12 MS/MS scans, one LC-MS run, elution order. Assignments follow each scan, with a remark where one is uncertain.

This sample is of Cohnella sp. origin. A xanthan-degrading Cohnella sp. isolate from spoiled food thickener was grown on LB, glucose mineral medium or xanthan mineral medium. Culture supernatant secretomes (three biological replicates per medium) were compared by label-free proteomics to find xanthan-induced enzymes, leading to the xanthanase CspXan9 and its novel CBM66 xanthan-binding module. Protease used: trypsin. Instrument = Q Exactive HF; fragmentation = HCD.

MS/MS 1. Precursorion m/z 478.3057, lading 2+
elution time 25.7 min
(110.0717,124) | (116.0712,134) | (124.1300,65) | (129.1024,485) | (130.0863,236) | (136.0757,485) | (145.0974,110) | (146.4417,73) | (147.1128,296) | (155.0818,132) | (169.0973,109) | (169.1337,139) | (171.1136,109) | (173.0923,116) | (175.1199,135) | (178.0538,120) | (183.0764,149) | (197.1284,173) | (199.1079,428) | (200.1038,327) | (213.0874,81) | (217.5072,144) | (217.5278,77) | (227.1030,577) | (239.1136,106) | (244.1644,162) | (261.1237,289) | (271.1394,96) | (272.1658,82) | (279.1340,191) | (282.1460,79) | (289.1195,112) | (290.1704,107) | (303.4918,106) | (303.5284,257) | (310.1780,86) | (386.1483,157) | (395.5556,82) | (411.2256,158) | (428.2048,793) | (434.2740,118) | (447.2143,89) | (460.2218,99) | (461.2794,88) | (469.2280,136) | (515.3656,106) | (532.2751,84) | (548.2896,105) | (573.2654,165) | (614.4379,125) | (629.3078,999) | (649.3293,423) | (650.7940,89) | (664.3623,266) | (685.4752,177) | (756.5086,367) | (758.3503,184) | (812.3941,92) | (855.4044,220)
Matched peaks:
* 175.1199 = y1 +R
* 515.3656 = y4 +VIK
* 614.4379 = y5 +V
* 685.4752 = y6 +A
* 756.5086 = y7 +A
* 200.1038 = b2 +AQ
* 271.1394 = b3 +A
* 434.2740 = y8-NH3(2+)
* 183.0764 = b2-NH3
Assignment: AQAAVVIKR (probable, 85%)
Mods: none; Share of listed intensity explained: 14%; Protein match: YVTN family beta-propeller protein (DFP98_10256, A0A3D9KM15); Residues: 1000-1008

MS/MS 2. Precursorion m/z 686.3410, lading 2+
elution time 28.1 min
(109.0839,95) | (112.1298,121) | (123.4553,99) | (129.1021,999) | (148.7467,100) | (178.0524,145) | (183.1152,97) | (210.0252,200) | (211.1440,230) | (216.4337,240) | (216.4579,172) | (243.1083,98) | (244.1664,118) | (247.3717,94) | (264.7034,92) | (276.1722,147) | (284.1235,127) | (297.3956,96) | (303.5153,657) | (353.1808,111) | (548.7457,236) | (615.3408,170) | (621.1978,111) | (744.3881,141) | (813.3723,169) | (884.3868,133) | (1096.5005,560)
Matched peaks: no ion series assigned
Assignment: not identified

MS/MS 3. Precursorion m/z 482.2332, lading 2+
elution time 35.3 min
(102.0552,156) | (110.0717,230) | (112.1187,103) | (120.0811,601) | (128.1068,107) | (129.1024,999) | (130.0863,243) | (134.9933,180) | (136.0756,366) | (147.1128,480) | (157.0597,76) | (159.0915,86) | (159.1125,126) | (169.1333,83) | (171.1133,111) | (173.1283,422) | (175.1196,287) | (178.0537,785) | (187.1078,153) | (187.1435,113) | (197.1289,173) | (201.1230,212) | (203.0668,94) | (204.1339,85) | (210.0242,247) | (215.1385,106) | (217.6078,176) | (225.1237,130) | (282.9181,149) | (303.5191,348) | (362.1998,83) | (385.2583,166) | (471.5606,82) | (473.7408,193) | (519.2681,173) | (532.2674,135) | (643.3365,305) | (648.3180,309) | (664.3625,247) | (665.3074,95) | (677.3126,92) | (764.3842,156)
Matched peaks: no ion series assigned
Assignment: no confident match

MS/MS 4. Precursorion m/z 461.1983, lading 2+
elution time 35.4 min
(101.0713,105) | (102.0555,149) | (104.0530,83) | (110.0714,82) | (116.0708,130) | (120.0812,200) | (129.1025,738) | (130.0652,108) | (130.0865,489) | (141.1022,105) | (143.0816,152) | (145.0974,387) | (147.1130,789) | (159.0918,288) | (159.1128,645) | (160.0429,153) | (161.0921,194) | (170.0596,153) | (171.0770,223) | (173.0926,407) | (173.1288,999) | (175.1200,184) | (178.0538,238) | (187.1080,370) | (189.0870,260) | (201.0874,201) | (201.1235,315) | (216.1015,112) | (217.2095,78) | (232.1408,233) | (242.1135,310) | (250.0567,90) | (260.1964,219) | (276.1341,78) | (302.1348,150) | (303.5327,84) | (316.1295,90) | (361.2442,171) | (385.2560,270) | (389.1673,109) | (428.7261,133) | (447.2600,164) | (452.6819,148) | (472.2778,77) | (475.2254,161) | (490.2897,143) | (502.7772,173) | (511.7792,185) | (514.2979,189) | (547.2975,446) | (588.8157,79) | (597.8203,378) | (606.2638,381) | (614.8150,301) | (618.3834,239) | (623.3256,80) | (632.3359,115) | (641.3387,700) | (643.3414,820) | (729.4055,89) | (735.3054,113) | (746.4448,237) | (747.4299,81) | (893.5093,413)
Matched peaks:
* 175.1200 = y1 +R
* 232.1408 = y2 +G
* 475.2254 = y5 +GAD
* 606.2638 = y6 +M
* 735.3054 = y7 +E
* 316.1295 = b2 +WE
* 452.6819 = precursor-NH3(2+)
* 102.0555 = Imm-E
* 104.0530 = Imm-M
* 159.0918 = Imm-W
Assignment: WEMGADGR (favoured, 80%)

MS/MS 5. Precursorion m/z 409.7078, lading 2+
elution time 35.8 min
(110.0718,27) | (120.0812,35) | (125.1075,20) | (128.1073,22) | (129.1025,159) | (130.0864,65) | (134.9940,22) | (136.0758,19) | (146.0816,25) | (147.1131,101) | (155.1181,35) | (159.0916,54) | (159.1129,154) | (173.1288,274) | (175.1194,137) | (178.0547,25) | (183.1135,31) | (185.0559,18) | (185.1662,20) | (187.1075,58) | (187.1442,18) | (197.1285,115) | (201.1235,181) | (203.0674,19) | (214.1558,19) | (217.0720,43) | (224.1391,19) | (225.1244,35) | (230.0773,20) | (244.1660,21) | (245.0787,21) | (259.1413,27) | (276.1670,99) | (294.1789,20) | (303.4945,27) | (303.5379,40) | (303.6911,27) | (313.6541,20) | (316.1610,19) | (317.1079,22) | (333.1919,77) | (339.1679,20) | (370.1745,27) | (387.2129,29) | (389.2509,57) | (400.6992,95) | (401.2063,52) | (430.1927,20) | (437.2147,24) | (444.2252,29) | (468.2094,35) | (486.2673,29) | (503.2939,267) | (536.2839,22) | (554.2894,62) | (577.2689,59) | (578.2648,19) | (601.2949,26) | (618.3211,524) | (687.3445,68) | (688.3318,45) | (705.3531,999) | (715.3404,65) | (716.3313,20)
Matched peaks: no ion series assigned
Assignment: no peptide assigned

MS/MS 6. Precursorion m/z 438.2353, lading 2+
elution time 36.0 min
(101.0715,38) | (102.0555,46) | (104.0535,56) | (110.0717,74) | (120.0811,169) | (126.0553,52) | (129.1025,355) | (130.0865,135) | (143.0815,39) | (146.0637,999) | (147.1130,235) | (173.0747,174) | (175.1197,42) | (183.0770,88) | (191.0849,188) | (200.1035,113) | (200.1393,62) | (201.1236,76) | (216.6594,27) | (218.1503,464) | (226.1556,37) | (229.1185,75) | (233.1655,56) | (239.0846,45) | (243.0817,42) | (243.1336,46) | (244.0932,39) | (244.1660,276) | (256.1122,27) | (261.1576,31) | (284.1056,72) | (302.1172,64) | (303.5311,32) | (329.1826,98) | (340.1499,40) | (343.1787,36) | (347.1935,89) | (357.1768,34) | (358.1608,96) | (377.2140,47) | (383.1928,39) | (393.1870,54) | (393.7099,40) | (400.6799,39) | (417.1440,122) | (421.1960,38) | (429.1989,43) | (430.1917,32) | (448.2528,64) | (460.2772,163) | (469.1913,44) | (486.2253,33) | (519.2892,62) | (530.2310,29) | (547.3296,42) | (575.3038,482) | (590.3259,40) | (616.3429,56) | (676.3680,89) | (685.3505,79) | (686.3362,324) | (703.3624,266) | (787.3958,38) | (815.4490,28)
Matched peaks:
* 147.1130 = y1 +K
* 244.1660 = y2 +P
* 547.3296 = y5 +FGV
* 676.3680 = y6 +E
* 200.1035 = b2 +AQ
* 129.1025 = y1-H2O
* 130.0865 = y1-NH3
* 226.1556 = y2-H2O
* 787.3958 = y7-NH3
* 393.7099 = y7-H2O(2+)
* 183.0770 = b2-NH3
* 101.0715 = Imm-Q
* 102.0555 = Imm-E
* 120.0811 = Imm-F
Assignment: AQEFGVPK (uncertain, 60%)
Likely interfering peptide: FKETFAAAATTR (3+, m/z 438.57): y1 175.1197, y3 377.2140, y4 448.2528, y5 519.2892, y6 590.3259

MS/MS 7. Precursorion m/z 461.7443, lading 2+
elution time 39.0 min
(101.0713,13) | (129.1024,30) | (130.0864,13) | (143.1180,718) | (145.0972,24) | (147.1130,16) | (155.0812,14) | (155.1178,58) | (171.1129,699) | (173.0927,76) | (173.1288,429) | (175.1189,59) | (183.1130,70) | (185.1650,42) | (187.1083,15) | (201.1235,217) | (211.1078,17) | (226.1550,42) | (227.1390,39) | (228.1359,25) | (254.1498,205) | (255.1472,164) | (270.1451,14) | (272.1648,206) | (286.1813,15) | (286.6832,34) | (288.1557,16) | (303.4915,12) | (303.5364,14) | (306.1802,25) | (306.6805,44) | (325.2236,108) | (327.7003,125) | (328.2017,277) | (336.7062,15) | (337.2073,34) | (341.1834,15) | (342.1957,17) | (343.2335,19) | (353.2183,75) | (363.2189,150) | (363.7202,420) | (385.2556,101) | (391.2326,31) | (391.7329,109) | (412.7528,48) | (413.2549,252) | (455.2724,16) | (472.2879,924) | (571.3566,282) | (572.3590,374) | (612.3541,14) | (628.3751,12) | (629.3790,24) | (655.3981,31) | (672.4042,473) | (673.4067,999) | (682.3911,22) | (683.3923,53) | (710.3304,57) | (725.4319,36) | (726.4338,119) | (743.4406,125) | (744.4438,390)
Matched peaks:
* 175.1189 = y1 +R
* 710.3304 = y6
* 185.1650 = a2
Assignment: VLGPYMSR (outside chance, 15%); MYGVPSIR (outside chance, 10%)

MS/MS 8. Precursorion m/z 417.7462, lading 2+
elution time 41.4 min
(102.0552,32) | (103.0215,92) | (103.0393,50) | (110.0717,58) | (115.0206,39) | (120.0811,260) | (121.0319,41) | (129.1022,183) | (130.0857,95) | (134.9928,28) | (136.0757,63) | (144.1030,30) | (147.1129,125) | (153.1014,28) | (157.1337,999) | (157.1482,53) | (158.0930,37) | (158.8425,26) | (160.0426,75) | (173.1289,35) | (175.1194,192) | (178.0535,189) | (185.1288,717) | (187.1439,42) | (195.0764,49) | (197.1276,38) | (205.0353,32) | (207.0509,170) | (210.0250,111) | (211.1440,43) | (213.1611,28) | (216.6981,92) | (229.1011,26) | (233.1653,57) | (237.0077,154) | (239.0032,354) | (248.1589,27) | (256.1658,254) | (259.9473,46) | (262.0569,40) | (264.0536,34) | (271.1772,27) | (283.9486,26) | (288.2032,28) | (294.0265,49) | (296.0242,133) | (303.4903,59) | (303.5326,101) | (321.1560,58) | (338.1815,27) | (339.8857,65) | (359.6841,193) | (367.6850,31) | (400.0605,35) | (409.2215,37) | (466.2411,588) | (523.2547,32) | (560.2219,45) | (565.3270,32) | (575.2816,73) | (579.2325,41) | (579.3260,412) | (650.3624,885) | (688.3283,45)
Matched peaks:
* 175.1194 = y1 +R
* 409.2215 = y3 +SF
* 466.2411 = y4 +G
* 579.3260 = y5 +L
* 650.3624 = y6 +A
* 185.1288 = b2 +IA
* 256.1658 = b3 +A
* 158.0930 = y1-NH3
* 157.1337 = a2
* 120.0811 = Imm-F
Assignment: IAALGSFR (favoured, 70%)

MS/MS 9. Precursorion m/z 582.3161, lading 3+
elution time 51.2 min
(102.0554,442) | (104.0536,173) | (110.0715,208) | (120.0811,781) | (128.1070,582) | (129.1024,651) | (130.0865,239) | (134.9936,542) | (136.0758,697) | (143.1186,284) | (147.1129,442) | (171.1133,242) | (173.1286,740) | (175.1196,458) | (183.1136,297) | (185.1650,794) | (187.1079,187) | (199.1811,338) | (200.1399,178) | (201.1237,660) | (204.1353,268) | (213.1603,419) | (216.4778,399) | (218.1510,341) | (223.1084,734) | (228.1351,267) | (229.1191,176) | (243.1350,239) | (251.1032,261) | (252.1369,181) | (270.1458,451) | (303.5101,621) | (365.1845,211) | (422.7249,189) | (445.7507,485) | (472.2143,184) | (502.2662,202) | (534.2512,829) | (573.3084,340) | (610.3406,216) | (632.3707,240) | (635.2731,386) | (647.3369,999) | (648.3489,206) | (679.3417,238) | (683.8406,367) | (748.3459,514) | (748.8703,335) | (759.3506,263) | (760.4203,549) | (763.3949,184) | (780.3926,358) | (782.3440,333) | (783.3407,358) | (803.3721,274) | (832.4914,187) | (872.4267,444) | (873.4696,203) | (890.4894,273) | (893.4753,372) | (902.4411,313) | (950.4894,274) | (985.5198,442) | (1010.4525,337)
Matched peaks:
* 147.1129 = y1 +K
* 204.1353 = y2 +G
* 534.2512 = y5 +TND
* 647.3369 = y6 +L
* 760.4203 = y7 +L
* 229.1191 = b2 +LD
* 759.3506 = b7
* 872.4267 = b8 +L
* 985.5198 = b9 +L
* 129.1024 = y1-H2O
* 130.0865 = y1-NH3
* 187.1079 = y2-NH3
* 201.1237 = a2
* 102.0554 = Imm-E
Assignment: LDKDTEGLLLLTNDGK (probable, 90%); LDKDTEGLLLITNDGK (outside chance, 5%)
Mods: none; Share of listed intensity explained: 27%

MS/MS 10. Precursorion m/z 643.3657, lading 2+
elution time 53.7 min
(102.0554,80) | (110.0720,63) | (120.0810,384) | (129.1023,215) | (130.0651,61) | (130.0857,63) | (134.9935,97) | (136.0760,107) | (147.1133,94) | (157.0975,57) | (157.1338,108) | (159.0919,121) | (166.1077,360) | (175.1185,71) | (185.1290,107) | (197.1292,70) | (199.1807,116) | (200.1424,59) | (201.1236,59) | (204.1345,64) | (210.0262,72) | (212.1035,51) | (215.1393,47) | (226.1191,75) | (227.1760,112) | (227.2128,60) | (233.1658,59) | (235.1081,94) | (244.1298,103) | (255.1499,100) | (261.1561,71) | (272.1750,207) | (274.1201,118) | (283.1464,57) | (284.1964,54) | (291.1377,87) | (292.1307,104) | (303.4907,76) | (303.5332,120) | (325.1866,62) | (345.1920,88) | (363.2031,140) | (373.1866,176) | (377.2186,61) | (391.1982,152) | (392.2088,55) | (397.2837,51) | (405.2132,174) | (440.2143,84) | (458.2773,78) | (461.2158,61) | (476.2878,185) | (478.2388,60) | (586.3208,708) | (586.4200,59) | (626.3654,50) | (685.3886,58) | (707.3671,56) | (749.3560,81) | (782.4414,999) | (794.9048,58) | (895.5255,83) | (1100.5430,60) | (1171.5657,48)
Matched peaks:
* 147.1133 = y1 +K
* 586.3208 = y5
* 685.3886 = y6 +V
* 782.4414 = y7 +P
* 895.5255 = y8 +I
* 157.0975 = b2 +VG
* 244.1298 = b3 +S
* 391.1982 = b4 +F
* 130.0857 = y1-NH3
* 226.1191 = b3-H2O
* 373.1866 = b4-H2O
* 129.1023 = a2
* 363.2031 = a4
* 197.1292 = internal PV
* 212.1035 = internal PN
* 235.1081 = internal SF
* 274.1201 = internal GSF-H2O
* 292.1307 = internal GSF
* 325.1866 = internal PNI
* 405.2132 = internal GSFI
* 440.2143 = internal PNID
* 120.0810 = Imm-F
Assignment: VGSFIPVPNIDK (probable, 95%)
Mods: none; Share of listed intensity explained: 53%; Protein match: Protein translocase subunit SecY (secY, A0ABT6T9B1); Residues: 30-41

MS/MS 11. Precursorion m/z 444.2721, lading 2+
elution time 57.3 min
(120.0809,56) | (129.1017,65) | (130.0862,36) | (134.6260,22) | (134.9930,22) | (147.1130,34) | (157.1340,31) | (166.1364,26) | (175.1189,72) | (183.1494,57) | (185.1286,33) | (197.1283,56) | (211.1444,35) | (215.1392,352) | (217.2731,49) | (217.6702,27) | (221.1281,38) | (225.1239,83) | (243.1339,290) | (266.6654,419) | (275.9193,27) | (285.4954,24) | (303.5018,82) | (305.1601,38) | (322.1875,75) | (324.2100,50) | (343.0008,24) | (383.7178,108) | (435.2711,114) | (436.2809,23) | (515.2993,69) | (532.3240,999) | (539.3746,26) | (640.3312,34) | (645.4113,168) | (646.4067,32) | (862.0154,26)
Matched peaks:
* 175.1189 = y1 +R
* 322.1875 = y2 +F
* 435.2711 = y3 +L
* 532.3240 = y4 +P
* 266.6654 = y4(2+)
* 645.4113 = y5 +I
* 243.1339 = b2 +EL
* 305.1601 = y2-NH3
* 515.2993 = y4-NH3
* 225.1239 = b2-H2O
* 215.1392 = a2
* 183.1494 = internal IP-CO
* 211.1444 = internal IP
* 120.0809 = Imm-F
Assignment: ELIPLFR (outside chance, 30%); ELLPIFR (outside chance, 30%); EILPLFR (outside chance, 30%)

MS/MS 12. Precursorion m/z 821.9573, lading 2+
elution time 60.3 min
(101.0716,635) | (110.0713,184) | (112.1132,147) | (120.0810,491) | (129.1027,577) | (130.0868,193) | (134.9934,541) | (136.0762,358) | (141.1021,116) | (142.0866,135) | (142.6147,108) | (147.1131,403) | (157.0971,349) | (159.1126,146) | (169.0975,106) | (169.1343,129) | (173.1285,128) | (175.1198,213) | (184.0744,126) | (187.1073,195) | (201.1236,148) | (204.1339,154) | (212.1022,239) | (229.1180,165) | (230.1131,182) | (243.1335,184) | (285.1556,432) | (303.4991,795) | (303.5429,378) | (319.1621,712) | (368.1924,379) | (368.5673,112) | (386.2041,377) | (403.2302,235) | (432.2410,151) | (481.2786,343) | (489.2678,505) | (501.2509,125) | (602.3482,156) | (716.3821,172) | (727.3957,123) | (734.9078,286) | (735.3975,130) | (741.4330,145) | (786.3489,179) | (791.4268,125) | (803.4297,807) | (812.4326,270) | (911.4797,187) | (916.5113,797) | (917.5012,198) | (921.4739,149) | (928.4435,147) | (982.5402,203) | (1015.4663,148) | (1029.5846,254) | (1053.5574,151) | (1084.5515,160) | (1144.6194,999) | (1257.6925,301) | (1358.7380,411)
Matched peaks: no ion series assigned
Assignment: no confident match